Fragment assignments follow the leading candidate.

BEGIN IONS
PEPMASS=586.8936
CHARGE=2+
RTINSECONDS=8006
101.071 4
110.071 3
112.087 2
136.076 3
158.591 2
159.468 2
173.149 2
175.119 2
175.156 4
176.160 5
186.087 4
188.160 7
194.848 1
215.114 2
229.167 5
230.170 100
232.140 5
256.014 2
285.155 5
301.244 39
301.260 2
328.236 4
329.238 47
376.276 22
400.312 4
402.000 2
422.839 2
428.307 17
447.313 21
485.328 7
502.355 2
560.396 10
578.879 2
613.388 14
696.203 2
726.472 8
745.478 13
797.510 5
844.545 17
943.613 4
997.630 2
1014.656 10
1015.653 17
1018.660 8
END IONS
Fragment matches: imm(Q) 101.071, int GQ 186.087, intact tag 230.170, int VGQ 285.155, a(1) 301.244, b(1) 329.238, y(1) 376.276, a(2) 400.312, b(2) 428.307, y(2) 447.313, b(3) 485.328, y(3) 560.396, b(4) 613.388, b(5) 726.472, y(5) 745.478, b(6) 797.510, y(6) 844.545
Peptide call: [+229.1629]-VVGQLAK[+229.1629] [very likely, 90%]; alternatively [+229.1629]-VVGQIAK[+229.1629] [long shot, 5%]
The I/L forms fit the peaks equally well.
Error: +2.7 ppm
Bonds covered: 6 of 6
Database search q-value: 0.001
Observed mass: 1171.773 Da
Order taken from the database: none

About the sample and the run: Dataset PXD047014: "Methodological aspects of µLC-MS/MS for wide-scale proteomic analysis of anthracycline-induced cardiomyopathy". The sample originates from Oryctolagus cuniculus. For digestion, trypsin was used. The instrument was Q Exactive, and the fragmentation method was HCD.